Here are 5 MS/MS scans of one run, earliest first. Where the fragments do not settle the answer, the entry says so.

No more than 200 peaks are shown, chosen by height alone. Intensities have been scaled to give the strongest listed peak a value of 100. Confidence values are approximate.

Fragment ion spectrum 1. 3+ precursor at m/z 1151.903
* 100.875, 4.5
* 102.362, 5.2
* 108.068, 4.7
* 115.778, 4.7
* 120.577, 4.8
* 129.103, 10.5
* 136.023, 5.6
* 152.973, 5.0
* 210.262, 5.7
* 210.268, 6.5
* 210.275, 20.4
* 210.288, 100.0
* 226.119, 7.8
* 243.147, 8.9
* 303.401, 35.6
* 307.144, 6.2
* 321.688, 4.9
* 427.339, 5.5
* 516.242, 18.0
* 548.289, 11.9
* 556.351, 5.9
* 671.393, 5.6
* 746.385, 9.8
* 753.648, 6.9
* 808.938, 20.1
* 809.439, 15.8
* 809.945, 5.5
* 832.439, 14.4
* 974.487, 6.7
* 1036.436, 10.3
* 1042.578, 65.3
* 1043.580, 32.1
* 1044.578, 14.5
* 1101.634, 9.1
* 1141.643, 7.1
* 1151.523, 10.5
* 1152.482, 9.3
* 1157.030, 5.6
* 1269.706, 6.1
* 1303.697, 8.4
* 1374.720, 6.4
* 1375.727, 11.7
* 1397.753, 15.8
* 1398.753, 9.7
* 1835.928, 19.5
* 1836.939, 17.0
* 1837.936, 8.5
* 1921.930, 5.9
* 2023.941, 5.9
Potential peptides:
* GKGGSMHM(+15.99)YAPNFYGGNGIVGAQVPLGAGVGLAC(+57.02)K at M+2 (weak, 45%)
* GKGGSM(+15.99)HMYAPNFYGGNGIVGAQVPLGAGVGLAC(+57.02)K at M+2 (very weak, 35%)
* GKGGSM(+15.99)HMYAPNFYGGN(+0.98)GIVGAQVPLGAGVGLAC(+57.02)K at M+1 (very weak, 5%)
Matched peaks for the first candidate:
129.103  y1-18
226.119  b3-17
243.147  b3
307.144  y2
548.289  y5
832.439  y9
1036.436  b10
1042.578  y11
1043.580  y11+i
1044.578  y11+2i
1141.643  y12
1269.706  y13
1397.753  y15
1398.753  y15+i

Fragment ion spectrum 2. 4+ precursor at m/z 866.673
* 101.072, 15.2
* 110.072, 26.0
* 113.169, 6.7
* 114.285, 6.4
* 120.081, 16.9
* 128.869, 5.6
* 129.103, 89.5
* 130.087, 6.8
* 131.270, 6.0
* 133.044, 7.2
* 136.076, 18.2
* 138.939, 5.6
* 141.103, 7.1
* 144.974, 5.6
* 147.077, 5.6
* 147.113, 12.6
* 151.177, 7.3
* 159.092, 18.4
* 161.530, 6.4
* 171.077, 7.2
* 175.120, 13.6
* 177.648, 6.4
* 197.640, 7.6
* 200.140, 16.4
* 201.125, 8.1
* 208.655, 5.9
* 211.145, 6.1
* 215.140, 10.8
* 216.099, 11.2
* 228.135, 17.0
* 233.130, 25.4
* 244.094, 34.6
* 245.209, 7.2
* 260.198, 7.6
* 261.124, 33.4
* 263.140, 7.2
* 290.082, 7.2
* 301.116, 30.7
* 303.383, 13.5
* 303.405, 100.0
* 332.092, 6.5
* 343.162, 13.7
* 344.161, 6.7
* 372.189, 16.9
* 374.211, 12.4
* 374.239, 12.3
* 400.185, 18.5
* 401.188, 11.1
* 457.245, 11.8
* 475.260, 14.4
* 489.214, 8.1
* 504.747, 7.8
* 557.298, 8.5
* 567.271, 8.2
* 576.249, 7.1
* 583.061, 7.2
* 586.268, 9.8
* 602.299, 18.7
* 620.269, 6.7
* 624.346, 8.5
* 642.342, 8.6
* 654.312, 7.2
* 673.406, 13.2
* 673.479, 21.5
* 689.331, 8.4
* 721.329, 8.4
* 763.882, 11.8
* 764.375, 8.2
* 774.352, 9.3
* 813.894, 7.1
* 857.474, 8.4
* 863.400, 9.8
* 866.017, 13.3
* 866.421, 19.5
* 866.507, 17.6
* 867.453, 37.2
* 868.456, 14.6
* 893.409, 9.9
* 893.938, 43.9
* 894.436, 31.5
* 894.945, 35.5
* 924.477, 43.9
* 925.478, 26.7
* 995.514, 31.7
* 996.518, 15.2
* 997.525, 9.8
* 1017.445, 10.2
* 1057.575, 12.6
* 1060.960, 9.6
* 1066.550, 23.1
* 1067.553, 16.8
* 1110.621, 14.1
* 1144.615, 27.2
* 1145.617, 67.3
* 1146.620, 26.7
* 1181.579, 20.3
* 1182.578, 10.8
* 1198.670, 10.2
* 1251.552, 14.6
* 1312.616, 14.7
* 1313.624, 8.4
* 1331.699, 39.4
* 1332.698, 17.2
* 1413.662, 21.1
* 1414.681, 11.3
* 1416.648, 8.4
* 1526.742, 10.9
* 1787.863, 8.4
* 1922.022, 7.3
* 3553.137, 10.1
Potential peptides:
* AKC(+57.02)ELSSSQQTDINLPYLTMDAAGPQHMNLK at M+2 (strong, 90%)
* AKC(+57.02)ELSSSQQTDIN(+0.98)LPYLTMDAAGPQHMNLK at M+1 (very weak, 5%)
A deamidated peptide is hard to tell from a heavier isotope of the unmodified one.
Theoretical neutral mass: 3460.6425 Da | Order not fixed by the main ion series: A1-K2, C3-E4, Q9-L15, P16-Y17, G24-Q26, H27-M28
Matched peaks for the first candidate:
101.072  Imm-Q
110.072  Imm-H
129.103  y1-18
130.087  y1-17
133.044  Imm-C(cam)
136.076  Imm-Y
147.113  y1
200.140  b2
260.198  y2
343.162  internal-DIN
374.211  internal-LPY
374.239  y3
475.260  internal-PYLT
489.214  b4
602.299  b5
642.342  y5
689.331  b6
721.329  internal-PYLTMD
763.882  y14^2
863.400  b8
893.938  y16^2
894.436  y16^2+i
894.945  y16^2+2i
924.477  y8
925.478  y8+i
995.514  y9
996.518  y9+i
997.525  y9+2i
1066.550  y10
1067.553  y10+i
1181.579  y11
1182.578  y11+i
1312.616  y12
1313.624  y12+i
1413.662  y13
1526.742  y14

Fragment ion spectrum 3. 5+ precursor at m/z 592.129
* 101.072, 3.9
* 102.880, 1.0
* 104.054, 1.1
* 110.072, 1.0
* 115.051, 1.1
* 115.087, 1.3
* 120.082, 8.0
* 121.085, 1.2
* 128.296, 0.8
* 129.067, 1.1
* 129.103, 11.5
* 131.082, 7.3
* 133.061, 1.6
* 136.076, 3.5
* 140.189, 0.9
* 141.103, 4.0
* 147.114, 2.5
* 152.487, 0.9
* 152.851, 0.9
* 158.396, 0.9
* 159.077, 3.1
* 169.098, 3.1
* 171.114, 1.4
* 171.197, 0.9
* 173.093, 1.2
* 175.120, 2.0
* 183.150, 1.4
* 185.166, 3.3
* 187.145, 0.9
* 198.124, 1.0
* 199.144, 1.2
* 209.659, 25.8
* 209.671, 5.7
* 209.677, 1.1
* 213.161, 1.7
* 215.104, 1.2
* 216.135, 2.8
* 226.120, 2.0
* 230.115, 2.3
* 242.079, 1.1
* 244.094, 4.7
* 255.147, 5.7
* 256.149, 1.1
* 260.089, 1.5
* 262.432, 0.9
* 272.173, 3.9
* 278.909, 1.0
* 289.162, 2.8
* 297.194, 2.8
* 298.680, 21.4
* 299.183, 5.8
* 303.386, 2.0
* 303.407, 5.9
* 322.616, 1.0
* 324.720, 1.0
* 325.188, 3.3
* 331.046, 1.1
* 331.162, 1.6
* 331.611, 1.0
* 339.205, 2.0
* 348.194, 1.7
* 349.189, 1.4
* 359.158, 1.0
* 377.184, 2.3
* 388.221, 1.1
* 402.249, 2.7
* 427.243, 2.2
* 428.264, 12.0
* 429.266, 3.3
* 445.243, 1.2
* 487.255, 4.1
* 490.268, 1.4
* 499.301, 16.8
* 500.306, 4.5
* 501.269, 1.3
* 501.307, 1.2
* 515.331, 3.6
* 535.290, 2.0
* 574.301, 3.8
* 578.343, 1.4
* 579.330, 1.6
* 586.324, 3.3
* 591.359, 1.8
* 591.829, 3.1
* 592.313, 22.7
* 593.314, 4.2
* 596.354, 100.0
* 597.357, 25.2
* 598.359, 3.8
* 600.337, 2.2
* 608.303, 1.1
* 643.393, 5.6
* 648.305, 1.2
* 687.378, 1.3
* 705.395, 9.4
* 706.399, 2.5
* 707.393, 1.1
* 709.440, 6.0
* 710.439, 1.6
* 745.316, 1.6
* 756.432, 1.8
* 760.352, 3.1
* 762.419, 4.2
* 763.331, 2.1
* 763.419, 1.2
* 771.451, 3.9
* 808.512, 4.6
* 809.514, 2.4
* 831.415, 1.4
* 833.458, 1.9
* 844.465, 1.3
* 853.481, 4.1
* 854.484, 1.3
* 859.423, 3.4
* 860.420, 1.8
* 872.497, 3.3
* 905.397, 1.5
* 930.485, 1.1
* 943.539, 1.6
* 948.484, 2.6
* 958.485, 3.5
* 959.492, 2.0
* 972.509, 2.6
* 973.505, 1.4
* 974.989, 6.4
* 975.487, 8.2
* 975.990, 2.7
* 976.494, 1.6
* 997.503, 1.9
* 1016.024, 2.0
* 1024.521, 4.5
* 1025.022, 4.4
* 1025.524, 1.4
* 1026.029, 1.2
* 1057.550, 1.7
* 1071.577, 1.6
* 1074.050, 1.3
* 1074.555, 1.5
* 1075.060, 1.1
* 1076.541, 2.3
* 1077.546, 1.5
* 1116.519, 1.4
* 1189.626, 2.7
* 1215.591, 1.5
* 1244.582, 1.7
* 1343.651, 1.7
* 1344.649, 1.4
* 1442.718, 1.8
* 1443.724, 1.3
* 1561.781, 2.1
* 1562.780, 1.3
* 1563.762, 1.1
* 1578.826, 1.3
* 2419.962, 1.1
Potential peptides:
* SKTAGFIGADQLGDSLKGSDVVVIPAGVPR at M+2 (very strong, 99%)
Theoretical neutral mass: 2953.5873 Da | Order not fixed by the main ion series: S1-K2, T3-A4, F6-I7, G13-L16, K17-D20, G27-V28
Matched peaks:
101.072  Imm-Q
120.082  Imm-F
121.085  Imm-F+i
129.067  internal-AG
141.103  internal-PA-28
169.098  internal-PA
171.114  internal-IG
173.093  internal-TA
175.120  y1
185.166  internal-VI-28
198.124  b2-18
199.144  internal-VV
213.161  internal-VI
215.104  internal-DV
216.135  b2
226.120  internal-PAG
230.115  internal-TAG
242.079  internal-GDS-18
244.094  internal-DQ
255.147  y2-17
256.149  y2-17+i
260.089  internal-GDS
272.173  y2
298.680  y6^2
299.183  y6^2+i
325.188  internal-PAGV
339.205  internal-IPAG
359.158  internal-GSDV
377.184  internal-TAGF
388.221  b4
428.264  y4
429.266  y4+i
445.243  b5
499.301  y5
500.306  y5+i
501.307  y5+2i
574.301  b6-18
579.330  y6-17
596.354  y6
597.357  y6+i
598.359  y6+2i
705.395  b7
706.399  b7+i
709.440  y7
710.439  y7+i
762.419  b8
763.419  b8+i
808.512  y8
809.514  y8+i
833.458  b9
948.484  b10
974.989  b20^2
975.487  b20^2+i
975.990  b20^2+2i
976.494  b20^2+3i
1024.521  b21^2
1025.022  b21^2+i
1025.524  b21^2+2i
1026.029  b21^2+3i
1074.050  b22^2
1074.555  b22^2+i
1075.060  b22^2+2i
1076.541  b11
1077.546  b11+i
1189.626  b12
1561.781  b16
1562.780  b16+i

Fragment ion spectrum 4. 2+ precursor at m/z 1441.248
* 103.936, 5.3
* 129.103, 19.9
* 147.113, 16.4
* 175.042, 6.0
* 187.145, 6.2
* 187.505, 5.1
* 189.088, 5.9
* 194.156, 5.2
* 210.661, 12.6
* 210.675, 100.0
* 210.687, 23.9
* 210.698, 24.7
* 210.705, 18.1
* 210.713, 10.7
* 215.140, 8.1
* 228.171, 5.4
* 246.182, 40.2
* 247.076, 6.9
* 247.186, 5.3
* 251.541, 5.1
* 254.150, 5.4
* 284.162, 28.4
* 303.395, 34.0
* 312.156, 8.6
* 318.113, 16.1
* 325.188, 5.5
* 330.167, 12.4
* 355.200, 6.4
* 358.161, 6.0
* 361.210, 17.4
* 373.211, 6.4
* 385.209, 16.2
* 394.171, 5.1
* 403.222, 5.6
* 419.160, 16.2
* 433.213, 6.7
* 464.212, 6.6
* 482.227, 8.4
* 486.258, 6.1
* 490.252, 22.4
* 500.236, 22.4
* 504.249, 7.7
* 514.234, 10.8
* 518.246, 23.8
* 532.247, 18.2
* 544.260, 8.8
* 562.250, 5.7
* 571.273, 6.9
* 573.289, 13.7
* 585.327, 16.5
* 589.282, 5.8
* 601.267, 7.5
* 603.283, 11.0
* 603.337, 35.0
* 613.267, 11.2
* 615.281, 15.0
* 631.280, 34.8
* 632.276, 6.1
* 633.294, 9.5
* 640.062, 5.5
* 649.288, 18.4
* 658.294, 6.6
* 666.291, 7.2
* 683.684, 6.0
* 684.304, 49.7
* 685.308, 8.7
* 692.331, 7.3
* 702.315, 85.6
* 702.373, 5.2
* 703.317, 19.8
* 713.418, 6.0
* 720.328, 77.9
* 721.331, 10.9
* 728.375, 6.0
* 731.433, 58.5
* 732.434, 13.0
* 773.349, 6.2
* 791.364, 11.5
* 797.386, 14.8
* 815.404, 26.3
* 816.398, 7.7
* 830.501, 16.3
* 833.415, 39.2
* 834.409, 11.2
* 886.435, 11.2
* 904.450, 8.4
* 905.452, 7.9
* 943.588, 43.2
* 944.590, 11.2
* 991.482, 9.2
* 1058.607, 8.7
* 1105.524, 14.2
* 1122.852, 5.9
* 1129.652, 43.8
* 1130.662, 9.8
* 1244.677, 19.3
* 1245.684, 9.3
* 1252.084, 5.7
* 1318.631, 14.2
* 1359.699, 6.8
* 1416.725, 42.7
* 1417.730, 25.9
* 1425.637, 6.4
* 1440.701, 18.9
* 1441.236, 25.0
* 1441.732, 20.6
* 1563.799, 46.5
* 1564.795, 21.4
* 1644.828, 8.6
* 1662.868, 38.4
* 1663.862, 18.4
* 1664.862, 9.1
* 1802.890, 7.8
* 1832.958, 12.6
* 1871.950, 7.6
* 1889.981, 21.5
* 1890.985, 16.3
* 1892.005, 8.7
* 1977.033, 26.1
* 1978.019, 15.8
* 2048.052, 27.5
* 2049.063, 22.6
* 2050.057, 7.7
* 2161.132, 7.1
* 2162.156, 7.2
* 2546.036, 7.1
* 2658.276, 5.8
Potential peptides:
* STLTDMAIASGGIVFGDDADLVKLEDVK at M+1 (very strong, 99%)
Theoretical neutral mass: 2879.4474 Da | Order not fixed by the main ion series: S1-T2, L3-T4
Matched peaks:
129.103  y1-18
147.113  y1
187.145  internal-TL-28
189.088  b2
215.140  internal-TL
228.171  y2-18
246.182  y2
247.076  internal-DM
247.186  y2+i
284.162  b3-18
312.156  internal-LTD-18
318.113  internal-DMA
330.167  internal-LTD
358.161  internal-LED
361.210  y3
385.209  b4-18
403.222  b4
419.160  internal-TDMA
486.258  internal-KLED
490.252  y4
500.236  b5-18
518.246  b5
585.327  y5-18
603.337  y5
631.280  b6-18
649.288  b6
692.331  a7
702.315  b7-18
703.317  b7-18+i
713.418  y6-18
720.328  b7
721.331  b7+i
731.433  y6
732.434  y6+i
815.404  b8-18
830.501  y7
833.415  b8
886.435  b9-18
904.450  b9
905.452  b9+i
943.588  y8
944.590  y8+i
991.482  b10
1058.607  y9
1105.524  b12
1129.652  y10
1130.662  y10+i
1244.677  y11
1245.684  y11+i
1359.699  y12
1416.725  y13
1417.730  y13+i
1563.799  y14
1564.795  y14+i
1662.868  y15
1663.862  y15+i
1664.862  y15+2i
1832.958  y17
1889.981  y18
1890.985  y18+i
1977.033  y19
2048.052  y20
2049.063  y20+i
2050.057  y20+2i
2161.132  y21

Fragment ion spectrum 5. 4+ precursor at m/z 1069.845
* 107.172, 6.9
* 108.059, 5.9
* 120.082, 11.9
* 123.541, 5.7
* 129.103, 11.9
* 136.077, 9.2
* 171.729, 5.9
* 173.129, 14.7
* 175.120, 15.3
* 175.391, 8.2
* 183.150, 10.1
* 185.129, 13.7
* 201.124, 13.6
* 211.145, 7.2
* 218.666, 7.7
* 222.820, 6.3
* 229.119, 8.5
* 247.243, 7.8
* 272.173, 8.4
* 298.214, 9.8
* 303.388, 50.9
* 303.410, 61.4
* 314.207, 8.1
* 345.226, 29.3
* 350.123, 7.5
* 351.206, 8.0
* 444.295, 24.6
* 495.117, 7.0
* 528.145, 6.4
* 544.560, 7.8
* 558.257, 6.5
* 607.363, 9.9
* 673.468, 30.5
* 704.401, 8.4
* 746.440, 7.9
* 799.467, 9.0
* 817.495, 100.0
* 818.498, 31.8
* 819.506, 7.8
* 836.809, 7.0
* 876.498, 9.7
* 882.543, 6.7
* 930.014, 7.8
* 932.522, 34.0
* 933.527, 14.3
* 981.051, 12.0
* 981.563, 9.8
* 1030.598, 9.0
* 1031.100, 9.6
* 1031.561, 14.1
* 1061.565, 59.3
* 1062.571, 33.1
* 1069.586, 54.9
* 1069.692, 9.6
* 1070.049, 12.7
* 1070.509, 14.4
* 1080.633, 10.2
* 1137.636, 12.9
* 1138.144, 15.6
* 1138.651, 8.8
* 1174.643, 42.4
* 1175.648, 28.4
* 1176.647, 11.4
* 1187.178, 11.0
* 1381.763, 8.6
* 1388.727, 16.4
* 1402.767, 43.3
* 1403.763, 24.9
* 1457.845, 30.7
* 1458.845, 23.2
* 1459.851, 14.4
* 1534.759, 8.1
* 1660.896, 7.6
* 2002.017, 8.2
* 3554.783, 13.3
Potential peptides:
* LALYTALAGIKPHQC(+57.02)LPIVVDVGTNNIDLLEDPLYVGLR at M+2 (strong, 85%)
Theoretical neutral mass: 4273.3185 Da | Order not fixed by the main ion series: L1-A2, Y4-L7, G9-I18, V20-D21, G23-I27, D28-L29, D32-L34, G37-L38
Matched peaks:
136.077  Imm-Y
175.120  y1
183.150  internal-LP-28
185.129  b2
201.124  internal-ID-28
211.145  internal-LP
229.119  internal-ID
298.214  b3
345.226  y3
444.295  y4
607.363  y5
746.440  b7
799.467  b8-18
817.495  b8
818.498  b8+i
819.506  b8+2i
932.522  y8
933.527  y8+i
981.051  b18^2
1030.598  b19^2
1031.100  b19^2+i
1061.565  y9
1062.571  y9+i
1137.636  b21^2
1138.144  b21^2+i
1138.651  b21^2+2i
1174.643  y10
1175.648  y10+i
1176.647  y10+2i
1187.178  b22^2
1402.767  y12
1403.763  y12+i

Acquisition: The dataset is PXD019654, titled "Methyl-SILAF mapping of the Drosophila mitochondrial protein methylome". organism=Drosophila melanogaster. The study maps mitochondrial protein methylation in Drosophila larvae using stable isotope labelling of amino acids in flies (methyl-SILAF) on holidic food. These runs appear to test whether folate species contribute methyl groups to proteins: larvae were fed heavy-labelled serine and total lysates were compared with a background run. The digestion used trypsin. Frag. method: HCD.